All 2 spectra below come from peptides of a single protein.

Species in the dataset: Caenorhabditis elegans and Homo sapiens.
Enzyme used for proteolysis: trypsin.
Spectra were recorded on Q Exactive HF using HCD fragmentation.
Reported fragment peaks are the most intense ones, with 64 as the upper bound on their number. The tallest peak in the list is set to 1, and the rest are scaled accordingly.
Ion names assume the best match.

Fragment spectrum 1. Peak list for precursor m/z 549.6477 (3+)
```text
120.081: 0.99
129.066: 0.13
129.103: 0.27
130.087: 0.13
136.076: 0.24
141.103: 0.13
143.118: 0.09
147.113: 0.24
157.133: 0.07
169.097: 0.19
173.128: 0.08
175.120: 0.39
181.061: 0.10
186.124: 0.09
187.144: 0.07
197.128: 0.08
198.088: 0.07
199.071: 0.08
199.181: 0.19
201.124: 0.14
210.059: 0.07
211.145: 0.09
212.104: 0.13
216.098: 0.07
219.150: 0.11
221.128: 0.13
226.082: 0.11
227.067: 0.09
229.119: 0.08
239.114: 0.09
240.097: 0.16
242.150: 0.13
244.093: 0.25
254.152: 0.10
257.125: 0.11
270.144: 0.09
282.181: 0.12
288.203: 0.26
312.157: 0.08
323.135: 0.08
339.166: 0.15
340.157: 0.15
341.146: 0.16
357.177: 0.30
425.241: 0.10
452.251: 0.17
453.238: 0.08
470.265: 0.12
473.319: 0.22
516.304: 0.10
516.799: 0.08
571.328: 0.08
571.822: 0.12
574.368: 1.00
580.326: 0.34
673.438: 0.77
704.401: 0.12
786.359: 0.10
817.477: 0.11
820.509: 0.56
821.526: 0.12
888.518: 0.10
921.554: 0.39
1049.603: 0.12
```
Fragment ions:
y1 +R: 175.120
y2 +I: 288.203
y3 +K[+57.0215]: 473.319
y4 +T: 574.368
y5 +V: 673.438
y6 +F: 820.509
y7 +T: 921.554
y8 +Q: 1049.603
b2 +QD: 244.093
b3 +L: 357.177
b4 +I: 470.265
y8-H2O++: 516.304
y8-NH3++: 516.799
y9-H2O++: 580.326
b2-H2O: 226.082
b2-NH3: 227.067
b3-H2O: 339.166
b3-NH3: 340.157
b4-H2O: 452.251
b4-NH3: 453.238
a2: 216.098
int(VT-CO): 173.128
int(VT): 201.124
int(DL): 229.119
int(IQ): 242.150
int(QQ): 257.125
F immonium: 120.081
Hits:
1. QDLIQQTFVTK[+57.0215]IR (90%)

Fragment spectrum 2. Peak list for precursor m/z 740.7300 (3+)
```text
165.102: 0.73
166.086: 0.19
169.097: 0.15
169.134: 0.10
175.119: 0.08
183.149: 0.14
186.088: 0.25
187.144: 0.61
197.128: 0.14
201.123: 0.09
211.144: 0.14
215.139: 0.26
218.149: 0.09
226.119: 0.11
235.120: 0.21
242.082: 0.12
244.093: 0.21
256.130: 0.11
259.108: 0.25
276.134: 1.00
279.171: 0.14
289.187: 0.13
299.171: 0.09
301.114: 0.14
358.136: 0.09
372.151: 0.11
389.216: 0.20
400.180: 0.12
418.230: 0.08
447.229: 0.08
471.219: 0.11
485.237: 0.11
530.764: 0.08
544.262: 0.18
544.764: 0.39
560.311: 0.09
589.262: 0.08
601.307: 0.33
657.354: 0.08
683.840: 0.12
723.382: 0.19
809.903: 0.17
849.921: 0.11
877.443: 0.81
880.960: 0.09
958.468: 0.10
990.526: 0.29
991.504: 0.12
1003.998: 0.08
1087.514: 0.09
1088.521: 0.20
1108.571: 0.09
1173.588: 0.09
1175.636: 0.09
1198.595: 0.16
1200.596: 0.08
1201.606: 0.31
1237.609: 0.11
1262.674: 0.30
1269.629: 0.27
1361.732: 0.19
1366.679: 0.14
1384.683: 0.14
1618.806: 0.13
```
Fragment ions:
y2 +AK: 218.149
y3 +A: 289.187
y4 +E: 418.230
y8: 877.443
y9 +L: 990.526
y10 +K[+57.0215]: 1175.636
y11 +S: 1262.674
y12 +V: 1361.732
y16++: 880.960
b2 +FQ: 276.134
b3 +L: 389.216
y2-NH3: 201.123
b2-NH3: 259.108
int(LAN): 299.171
int(NAD): 301.114
int(ANAD): 372.151
int(NADV): 400.180
int(PTNFE): 589.262
Hits:
1. FQLANADVVSK[+57.0215]LPTNFEAAK (90%)

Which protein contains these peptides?
ATP synthase-coupling factor 6, mitochondrial (atp-4, O16517, Caenorhabditis elegans).

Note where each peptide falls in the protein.
QDLIQQTFVTKIR (19-31), FQLANADVVSKLPTNFEAAK (62-81).

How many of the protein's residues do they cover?
The peptides include 33 of the 129 residues of the protein (26%).